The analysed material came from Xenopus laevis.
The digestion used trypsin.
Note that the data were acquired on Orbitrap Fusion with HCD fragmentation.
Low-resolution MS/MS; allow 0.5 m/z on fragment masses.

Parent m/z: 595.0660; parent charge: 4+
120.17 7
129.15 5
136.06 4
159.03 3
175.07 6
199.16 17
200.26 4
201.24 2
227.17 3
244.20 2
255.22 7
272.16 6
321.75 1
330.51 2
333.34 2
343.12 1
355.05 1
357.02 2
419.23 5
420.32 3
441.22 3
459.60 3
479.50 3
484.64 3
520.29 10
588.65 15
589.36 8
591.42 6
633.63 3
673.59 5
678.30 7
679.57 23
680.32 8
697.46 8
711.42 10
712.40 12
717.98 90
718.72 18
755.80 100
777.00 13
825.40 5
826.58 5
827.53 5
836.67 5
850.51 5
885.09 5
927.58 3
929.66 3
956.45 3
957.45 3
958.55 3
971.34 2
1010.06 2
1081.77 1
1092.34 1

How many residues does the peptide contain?
20 residues in total.

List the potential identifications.
#1 IIDNIRPDRQTVMFSATFPR, 0.99

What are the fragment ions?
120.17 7 imm F
129.15 5 unknown
136.06 4 unknown
159.03 3 unknown
175.07 6 y1
199.16 17 a2
200.26 4 unknown
201.24 2 unknown
227.17 3 b2
244.20 2 unknown
255.22 7 y2-NH3
272.16 6 y2
321.75 1 unknown
330.51 2 unknown
333.34 2 unknown
343.12 1 unknown
355.05 1 unknown
357.02 2 unknown
419.23 5 y3
420.32 3 unknown
441.22 3 unknown
459.60 3 unknown
479.50 3 unknown
484.64 3 unknown
520.29 10 y4
588.65 15 unknown
589.36 8 unknown
591.42 6 y5
633.63 3 unknown
673.59 5 unknown
678.30 7 y6
679.57 23 y17+++
680.32 8 unknown
697.46 8 a6
711.42 10 b12++
712.40 12 unknown
717.98 90 y18+++
718.72 18 unknown
755.80 100 y19+++
777.00 13 b13++
825.40 5 y7
826.58 5 unknown
827.53 5 unknown
836.67 5 unknown
850.51 5 b14++
885.09 5 b15-H2O++
927.58 3 unknown
929.66 3 b16++
956.45 3 y8
957.45 3 unknown
958.55 3 unknown
971.34 2 unknown
1010.06 2 unknown
1081.77 1 unknown
1092.34 1 unknown

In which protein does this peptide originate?
Probable ATP-dependent RNA helicase DDX46 (ddx46.L, A0A8J0UNW0), residues 545 to 564 (shared; other genes: 1).

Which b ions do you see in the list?
b2, b12, b13, b14 and b16.